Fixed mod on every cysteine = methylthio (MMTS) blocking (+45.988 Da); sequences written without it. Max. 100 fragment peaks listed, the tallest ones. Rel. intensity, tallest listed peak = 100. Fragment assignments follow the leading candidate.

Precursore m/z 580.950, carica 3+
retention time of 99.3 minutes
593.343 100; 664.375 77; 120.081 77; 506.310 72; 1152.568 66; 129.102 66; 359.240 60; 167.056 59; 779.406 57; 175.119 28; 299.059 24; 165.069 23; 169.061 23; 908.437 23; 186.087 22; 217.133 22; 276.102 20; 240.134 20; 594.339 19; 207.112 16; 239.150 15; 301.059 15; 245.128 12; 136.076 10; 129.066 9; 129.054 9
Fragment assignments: 175.12 [y1], 359.24 [y3], 506.31 [y4], 593.34 [y5], 664.38 [y6], 779.41 [y7], 908.44 [y8], 1152.57 [y10], 186.09 [b2], 169.06 [b2-NH3], 217.13 [int PF-CO], 245.13 [int PF], 276.10 [int QM(ox)], 120.08 [immonium F]
Proposed sequence: GQM(ox)QKPFEDASFALR
Reliability: confident, 99%
Calculated monoisotopic mass: 1739.8301 Da | Share of listed intensity explained: 70% | Bonds covered: 9 of 14 | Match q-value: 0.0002 | Protein: Peptidyl-prolyl cis-trans isomerase NIMA-interacting 1 (PIN1, Q13526) | Location: 128-142 | Protein's organism: Homo sapiens | Order not shown by the fragments: G1-Q2, M3-K5, P6-F7, A13-L14

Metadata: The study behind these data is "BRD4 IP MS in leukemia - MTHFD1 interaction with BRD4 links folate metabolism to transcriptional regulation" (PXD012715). In terms of species, the sample is from Homo sapiens. Recorded for this sample: material: nuclear extract of leukemia cells; treatment: anti-BRD4 pull-down; extract: BRD4 immunopurification, on-bead digest. Digest: trypsin. Measured on Q Exactive (HCD).